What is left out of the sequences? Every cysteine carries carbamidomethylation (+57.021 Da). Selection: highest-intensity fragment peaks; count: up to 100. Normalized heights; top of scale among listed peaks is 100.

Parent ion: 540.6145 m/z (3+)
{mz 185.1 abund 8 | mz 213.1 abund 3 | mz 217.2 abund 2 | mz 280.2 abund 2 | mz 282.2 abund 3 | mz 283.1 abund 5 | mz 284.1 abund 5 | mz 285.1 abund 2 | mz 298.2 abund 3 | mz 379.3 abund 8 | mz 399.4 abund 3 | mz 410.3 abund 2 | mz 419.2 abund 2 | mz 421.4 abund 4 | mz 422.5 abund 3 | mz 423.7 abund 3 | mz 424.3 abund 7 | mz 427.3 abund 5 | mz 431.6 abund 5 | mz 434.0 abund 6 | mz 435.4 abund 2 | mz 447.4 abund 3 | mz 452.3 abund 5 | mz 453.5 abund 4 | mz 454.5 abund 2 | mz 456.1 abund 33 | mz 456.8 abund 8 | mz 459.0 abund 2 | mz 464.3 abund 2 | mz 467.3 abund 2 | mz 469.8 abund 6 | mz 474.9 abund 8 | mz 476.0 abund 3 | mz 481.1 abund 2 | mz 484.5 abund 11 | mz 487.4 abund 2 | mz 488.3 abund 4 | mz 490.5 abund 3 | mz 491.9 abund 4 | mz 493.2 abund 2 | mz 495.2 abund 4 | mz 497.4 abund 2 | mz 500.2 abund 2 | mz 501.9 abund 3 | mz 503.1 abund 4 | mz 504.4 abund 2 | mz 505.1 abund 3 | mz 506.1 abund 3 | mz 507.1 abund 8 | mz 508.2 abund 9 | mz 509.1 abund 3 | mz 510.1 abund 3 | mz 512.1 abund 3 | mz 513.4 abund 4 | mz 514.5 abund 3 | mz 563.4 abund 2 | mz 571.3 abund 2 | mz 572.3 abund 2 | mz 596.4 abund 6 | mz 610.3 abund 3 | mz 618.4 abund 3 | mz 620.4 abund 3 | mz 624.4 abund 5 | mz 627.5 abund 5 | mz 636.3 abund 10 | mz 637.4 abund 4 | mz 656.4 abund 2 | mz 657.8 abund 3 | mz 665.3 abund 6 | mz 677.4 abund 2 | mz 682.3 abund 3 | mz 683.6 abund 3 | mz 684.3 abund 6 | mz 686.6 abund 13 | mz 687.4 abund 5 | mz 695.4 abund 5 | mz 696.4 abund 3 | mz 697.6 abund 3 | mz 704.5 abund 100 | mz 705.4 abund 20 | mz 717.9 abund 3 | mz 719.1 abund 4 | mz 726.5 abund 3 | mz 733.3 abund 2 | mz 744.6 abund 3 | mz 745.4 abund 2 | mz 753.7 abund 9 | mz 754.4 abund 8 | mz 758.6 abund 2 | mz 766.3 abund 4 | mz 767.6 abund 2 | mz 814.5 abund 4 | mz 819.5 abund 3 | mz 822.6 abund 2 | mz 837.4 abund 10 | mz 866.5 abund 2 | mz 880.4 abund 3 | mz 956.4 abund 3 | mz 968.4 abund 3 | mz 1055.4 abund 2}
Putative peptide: LVSEK(+8)VDDYEHAAK(+8)
Confidence: secure, 99%
Modified residues: a heavy SILAC label on K5 and a heavy SILAC label on K14 | Chemical formula: C58[13C]12H110N14[15N]4O25 | Bond coverage: 3 of 13 | Taxon: Homo sapiens | Measured neutral mass: 1618.822 Da
Annotation: 213.1 -> b2 | 636.3 -> a6 | 704.5 -> y12^2 | 753.7 -> y13^2 | 956.4 -> y8

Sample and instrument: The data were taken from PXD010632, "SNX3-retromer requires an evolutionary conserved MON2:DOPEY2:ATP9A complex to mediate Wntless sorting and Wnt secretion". Species sampled: Homo sapiens. The digesting enzyme was trypsin. Setup: LTQ Orbitrap Velos, CID. Fragment m/z values are accurate only to about 0.5.